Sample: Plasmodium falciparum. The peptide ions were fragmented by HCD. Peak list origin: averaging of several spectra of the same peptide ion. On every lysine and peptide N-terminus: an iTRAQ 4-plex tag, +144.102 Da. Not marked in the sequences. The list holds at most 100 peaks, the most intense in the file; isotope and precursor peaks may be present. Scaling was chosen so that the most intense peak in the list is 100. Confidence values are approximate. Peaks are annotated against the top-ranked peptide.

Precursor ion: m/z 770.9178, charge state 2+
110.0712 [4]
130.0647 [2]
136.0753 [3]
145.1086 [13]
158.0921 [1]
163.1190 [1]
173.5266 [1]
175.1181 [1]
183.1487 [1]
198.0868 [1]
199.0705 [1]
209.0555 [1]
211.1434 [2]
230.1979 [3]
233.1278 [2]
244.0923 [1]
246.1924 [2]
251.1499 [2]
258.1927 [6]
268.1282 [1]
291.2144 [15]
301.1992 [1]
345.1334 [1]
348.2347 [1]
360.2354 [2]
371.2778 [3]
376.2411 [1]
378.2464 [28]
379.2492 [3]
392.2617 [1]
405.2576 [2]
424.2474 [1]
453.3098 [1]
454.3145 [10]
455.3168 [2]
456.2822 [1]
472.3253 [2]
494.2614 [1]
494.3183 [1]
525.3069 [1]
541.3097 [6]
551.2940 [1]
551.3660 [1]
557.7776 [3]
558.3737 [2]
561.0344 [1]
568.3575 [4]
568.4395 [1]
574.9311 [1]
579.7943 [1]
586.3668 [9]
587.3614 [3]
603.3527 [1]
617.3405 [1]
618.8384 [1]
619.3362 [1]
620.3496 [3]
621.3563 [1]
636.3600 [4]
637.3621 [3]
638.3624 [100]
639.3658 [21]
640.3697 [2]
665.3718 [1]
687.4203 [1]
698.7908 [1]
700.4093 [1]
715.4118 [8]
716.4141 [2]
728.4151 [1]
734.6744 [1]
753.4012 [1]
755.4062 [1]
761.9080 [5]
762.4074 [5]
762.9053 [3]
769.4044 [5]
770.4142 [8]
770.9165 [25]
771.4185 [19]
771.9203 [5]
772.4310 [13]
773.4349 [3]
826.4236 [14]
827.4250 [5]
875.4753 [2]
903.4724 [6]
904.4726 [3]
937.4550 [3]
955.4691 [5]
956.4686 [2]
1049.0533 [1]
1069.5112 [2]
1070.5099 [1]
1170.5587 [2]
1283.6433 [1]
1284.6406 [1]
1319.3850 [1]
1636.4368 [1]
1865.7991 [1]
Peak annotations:
- immonium Y, 136.0753
- intact tag, 145.1086
- a1, 230.1979
- internal-NE, 244.0923
- b1, 258.1927
- y1, 291.2144
- y2-H2O, 360.2354
- b2, 371.2778
- y2, 378.2464
- y2 13C, 379.2492
- b3-H2O, 454.3145
- b3-H2O 13C, 455.3168
- b3, 472.3253
- y3, 541.3097
- a4, 558.3737
- b4-H2O, 568.3575
- b4, 586.3668
- b4 13C, 587.3614
- y4-H2O, 620.3496
- y4-H2O 13C, 621.3563
- y4, 638.3624
- y4 13C, 639.3658
- y4 13C2, 640.3697
- a5, 687.4203
- b5, 715.4118
- b5 13C, 716.4141
- b6-NH3, 755.4062
- precursor-H2O 2+, 761.9080
- precursor-H2O 2+ 13C, 762.4074
- precursor-H2O 2+ 13C2, 762.9053
- precursor 2+, 770.9165
- precursor 2+ 13C, 771.4185
- precursor 2+ 13C2, 771.9203
- y6, 826.4236
- y6 13C, 827.4250
- a7, 875.4753
- b7, 903.4724
- b7 13C, 904.4726
- y7-H2O, 937.4550
- y7, 955.4691
- y7 13C, 956.4686
- y8, 1069.5112
- y8 13C, 1070.5099
- y9, 1170.5587
- y10, 1283.6433
- y10 13C, 1284.6406
Likeliest peptide: IITNEGMPYSK
Probability: 99%
Modifications: only the fixed ones
Explained intensity: 79%
Bonds covered: 9 of 10
Residues the ladder does not order: G6-M7